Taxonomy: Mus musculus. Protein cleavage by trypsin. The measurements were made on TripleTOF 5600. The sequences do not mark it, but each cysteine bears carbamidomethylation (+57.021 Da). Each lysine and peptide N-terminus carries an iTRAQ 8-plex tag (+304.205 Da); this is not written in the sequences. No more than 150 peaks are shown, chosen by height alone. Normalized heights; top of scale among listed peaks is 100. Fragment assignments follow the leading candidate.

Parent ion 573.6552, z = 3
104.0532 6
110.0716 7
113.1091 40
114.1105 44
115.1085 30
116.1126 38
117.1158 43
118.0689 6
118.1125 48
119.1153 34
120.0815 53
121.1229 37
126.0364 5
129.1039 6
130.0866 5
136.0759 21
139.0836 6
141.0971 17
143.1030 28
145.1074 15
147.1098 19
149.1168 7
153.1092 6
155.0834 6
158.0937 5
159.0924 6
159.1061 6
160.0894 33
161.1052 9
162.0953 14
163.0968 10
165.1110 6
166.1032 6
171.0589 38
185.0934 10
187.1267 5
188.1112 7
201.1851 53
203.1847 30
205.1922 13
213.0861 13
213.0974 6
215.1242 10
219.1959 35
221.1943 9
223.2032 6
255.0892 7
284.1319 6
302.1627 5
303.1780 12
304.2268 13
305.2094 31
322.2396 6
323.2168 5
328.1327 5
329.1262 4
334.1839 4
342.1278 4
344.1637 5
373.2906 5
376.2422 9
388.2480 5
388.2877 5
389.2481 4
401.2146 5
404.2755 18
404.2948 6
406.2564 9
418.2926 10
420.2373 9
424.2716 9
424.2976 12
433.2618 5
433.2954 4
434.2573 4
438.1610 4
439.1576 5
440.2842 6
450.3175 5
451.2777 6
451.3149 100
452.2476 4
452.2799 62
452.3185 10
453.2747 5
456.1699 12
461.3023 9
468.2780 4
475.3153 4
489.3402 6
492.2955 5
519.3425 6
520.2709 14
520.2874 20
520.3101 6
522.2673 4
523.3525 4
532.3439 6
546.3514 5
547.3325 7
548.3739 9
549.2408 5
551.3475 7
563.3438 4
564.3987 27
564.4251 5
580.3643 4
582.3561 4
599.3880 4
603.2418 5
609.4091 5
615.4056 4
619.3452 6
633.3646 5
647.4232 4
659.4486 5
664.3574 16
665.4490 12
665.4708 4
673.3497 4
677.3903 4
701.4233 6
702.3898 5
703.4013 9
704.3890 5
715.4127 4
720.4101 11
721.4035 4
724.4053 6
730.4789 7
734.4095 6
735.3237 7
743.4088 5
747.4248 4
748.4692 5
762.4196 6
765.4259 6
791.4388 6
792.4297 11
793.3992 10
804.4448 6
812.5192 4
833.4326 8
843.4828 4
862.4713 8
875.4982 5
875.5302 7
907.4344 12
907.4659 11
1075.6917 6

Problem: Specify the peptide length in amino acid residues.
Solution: The peptide has 9 residues.

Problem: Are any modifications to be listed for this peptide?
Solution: No, none.

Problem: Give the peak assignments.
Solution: 113.1091 (tag reporter), 114.1105 (tag reporter), 115.1085 (tag reporter), 116.1126 (tag reporter), 117.1158 (tag reporter), 118.1125 (tag reporter), 119.1153 (tag reporter), 121.1229 (tag reporter), 305.2094 (tag ion), 342.1278 (int. PDE), 451.3149 (y1), 452.2799 (b1), 452.3185 (y1 isotope), 456.1699 (int. PDEN), 564.3987 (y2), 603.2418 (int. PDENF), 664.3574 (b3), 665.4490 (y3), 793.3992 (b4), 812.5192 (y4), 907.4344 (b5)

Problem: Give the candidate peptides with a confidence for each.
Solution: FPDENFTLK
Estimated confidence: 0.99